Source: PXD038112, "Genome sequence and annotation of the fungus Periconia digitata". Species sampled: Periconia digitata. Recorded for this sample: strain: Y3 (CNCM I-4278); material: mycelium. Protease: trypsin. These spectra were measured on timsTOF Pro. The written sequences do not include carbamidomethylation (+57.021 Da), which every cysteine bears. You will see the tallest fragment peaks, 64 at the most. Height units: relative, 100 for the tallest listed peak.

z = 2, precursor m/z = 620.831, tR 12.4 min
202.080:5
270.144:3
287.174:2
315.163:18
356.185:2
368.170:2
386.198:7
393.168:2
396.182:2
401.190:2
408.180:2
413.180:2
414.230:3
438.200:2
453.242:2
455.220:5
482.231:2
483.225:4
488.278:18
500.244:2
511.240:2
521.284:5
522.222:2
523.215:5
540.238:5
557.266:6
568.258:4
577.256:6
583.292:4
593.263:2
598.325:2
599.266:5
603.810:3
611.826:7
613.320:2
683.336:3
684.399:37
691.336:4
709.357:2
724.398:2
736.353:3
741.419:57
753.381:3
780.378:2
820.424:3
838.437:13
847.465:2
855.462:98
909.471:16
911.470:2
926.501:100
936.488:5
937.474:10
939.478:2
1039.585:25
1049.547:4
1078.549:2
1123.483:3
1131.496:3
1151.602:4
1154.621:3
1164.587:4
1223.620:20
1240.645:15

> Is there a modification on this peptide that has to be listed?
No, none.

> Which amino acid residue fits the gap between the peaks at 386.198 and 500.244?
A gap of 114.046 fits asparagine (N), residue mass 114.043.

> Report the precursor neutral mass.
(m/z − 1.00728) × 2 = 1239.647 Da.

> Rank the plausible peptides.
1. SNIANGPVGQGVK (very strong, 99%)

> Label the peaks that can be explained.
202.08 b2
287.17 a3
315.16 b3
386.20 b4
414.23 y4-NH3
482.23 b5-H2O
483.23 b5-NH3
488.28 y5
500.24 b5
540.24 b6-NH3
557.27 b6
611.83 p-H2O^2+
684.40 y7
724.40 y8-NH3
736.35 b8-NH3
741.42 y8
753.38 b8
838.44 y9-NH3
855.46 y9
909.47 y10-NH3
926.50 y10
1039.59 y11

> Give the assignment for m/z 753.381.
The ion b8 accounts for m/z 753.381: the first 8 residues (SNIANGPV), charge 1+.